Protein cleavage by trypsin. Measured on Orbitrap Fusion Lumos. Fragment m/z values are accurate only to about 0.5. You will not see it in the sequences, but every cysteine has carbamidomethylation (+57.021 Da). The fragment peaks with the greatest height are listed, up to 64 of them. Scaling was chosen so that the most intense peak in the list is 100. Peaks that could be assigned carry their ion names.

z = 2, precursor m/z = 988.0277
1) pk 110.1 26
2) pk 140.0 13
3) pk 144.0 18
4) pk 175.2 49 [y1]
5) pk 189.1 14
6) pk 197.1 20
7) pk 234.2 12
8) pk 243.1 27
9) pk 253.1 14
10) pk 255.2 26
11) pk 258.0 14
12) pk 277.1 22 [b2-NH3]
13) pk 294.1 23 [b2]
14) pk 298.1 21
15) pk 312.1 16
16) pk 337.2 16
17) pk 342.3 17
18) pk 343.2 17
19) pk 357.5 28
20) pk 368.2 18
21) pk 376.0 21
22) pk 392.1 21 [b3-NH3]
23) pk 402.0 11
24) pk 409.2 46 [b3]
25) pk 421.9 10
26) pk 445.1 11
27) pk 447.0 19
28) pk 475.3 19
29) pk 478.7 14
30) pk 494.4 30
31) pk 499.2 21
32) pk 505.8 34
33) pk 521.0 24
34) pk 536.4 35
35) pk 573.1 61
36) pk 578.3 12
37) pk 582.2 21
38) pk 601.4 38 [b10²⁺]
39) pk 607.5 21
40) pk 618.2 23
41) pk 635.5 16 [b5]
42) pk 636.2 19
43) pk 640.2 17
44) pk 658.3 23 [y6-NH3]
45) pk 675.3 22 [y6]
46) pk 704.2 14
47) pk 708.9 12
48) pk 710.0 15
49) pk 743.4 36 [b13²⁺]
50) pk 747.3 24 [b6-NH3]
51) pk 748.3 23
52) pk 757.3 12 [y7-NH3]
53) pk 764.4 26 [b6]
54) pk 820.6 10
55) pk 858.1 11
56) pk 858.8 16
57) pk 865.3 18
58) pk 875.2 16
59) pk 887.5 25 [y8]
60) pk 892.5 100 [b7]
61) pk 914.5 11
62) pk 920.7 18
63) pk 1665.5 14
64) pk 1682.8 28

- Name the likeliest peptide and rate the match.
  - HRDIIEQPVLVQGNSNR (0.99)

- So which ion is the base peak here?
  For m/z 892.5, the assignment is b7: the first 7 residues (HRDIIEQ), charge 1+.

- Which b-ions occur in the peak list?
  b2, b3, b5, b6, b7, b10 and b13.